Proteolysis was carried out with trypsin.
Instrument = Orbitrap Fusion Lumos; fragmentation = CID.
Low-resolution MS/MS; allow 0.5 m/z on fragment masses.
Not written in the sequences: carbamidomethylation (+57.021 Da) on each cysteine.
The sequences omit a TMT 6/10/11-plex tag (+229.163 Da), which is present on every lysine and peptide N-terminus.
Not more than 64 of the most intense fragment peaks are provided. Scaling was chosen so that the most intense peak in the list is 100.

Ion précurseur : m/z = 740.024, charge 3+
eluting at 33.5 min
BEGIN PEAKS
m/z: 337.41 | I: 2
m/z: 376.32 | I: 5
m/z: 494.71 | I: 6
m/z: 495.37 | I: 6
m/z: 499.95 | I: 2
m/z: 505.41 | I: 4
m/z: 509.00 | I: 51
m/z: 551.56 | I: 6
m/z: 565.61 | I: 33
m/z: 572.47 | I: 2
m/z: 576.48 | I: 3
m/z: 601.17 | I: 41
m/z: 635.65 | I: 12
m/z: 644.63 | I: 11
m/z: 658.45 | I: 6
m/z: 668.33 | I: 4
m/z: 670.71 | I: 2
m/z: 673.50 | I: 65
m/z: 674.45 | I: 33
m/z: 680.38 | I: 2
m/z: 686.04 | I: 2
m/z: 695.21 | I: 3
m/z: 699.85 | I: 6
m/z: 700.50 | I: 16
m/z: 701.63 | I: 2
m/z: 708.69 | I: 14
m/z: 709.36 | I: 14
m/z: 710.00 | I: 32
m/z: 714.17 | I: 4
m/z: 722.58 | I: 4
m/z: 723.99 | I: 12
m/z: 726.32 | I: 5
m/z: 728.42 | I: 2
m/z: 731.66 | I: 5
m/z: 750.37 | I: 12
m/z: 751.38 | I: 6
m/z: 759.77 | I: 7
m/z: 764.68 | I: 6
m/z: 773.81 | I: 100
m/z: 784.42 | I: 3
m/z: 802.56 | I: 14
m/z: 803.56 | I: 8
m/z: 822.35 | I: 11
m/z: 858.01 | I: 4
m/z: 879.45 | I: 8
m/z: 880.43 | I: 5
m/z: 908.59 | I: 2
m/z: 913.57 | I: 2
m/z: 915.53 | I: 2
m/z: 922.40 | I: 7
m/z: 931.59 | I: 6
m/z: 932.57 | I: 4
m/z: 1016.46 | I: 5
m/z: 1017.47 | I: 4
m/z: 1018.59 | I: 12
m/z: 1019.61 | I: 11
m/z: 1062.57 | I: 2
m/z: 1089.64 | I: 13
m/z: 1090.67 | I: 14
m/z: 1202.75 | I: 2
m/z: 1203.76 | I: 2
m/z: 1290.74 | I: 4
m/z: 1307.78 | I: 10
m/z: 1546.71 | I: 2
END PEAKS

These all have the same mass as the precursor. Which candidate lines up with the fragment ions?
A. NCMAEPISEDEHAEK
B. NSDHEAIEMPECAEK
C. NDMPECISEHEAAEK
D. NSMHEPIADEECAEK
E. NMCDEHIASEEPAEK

E = NMCDEHIASEEPAEK. Per candidate, the matched b and y ions number 7 for A, 5 for B, 9 for C, 4 for D and 22 for E.

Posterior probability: 0.99
What each peak is: y4++ 337.41, y1 376.32, y2 505.41, b6++ 509.00, b7++ 565.61, y3 576.48, b8++ 601.17, b9-H2O++ 635.65, b9++ 644.63, y10++ 670.71, y4 673.50, y4 iso1 674.45, b10-H2O++ 699.85, b10++ 708.69, b4 750.37, b4 iso1 751.38, b11++ 773.81, y5 802.56, y5 iso1 803.56, b12++ 822.35, b5 879.45, b5 iso1 880.43, y6 931.59, y6 iso1 932.57, b6 1016.46, y7 1018.59, y8 1089.64, y9 1202.75